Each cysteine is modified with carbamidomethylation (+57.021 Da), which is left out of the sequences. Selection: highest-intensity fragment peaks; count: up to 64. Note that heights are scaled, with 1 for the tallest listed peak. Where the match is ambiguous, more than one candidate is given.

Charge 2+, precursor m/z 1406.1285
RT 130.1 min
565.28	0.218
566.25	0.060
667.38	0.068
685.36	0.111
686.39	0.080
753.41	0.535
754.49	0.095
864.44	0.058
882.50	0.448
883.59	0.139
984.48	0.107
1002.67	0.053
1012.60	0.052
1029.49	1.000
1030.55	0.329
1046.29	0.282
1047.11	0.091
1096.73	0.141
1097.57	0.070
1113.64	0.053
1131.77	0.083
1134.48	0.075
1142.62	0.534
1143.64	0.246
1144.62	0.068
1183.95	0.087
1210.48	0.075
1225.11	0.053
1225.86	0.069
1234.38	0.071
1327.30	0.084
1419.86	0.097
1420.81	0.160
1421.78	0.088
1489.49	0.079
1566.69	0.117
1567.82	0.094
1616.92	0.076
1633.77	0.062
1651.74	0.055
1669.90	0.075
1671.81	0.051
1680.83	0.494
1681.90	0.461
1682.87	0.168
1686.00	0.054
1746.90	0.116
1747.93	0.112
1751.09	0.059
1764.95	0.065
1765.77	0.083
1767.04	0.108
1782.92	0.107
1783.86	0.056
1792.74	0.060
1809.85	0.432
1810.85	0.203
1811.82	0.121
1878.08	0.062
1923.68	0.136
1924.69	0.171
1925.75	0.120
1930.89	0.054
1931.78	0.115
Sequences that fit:
#1 TGWTSSTPALENM(+15.99)NYLFEGMFENR, 99%
Modifications: oxidation on M13 | Chemical formula: C123H179N31O41S2 | Calculated mass: 2810.2316 Da | Bond coverage: 14 of 23 | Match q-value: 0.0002 | Protein: Hydrolase (B9G79_13710, A0A1Z3NAR1) | Location: 158-181 | Species: Bdellovibrio bacteriovorus | Neutral mass: 2810.242 Da
Peak identities: 1029.49 [y8], 753.41 [y6], 1142.62 [y9], 1680.83 [y13], 1681.90 [y13 isotope], 882.50 [y7], 1809.85 [y14], 1030.55 [y8 isotope], 1046.29 [y17(2+)], 1143.64 [y9 isotope], 565.28 [y4], 1810.85 [y14 isotope], 1096.73 [y18(2+)], 883.59 [y7 isotope], 1566.69 [y12], 1782.92 [b16], 984.48 [b10-H2O], 1419.86 [y11], 754.49 [y6 isotope], 1567.82 [y12 isotope], 1183.95 [y20(2+)], 1327.30 [y22(2+)], 1765.77 [b16-NH3], 1669.90 [b15], 1234.38 [y21(2+)], 1764.95 [b16-H2O], 566.25 [y4 isotope], 1792.74 [y14-NH3], 864.44 [y7-H2O], 1783.86 [b16 isotope], 1651.74 [b15-H2O], 1002.67 [b10], 1113.64 [b11-H2O], 1225.11 [y21-H2O(2+)], 1012.60 [y8-NH3]

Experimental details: Conditions of this sample: organism: Bdellovibrio bacteriovorus; material: cells; extract: sucrose gradient top fraction (soluble cytosolic proteins); method: LTQ Orbitrap Velos, CID, 120 min stepped gradient. enzyme=trypsin. Fragmented using CID. Low-resolution MS/MS; allow 0.5 m/z on fragment masses.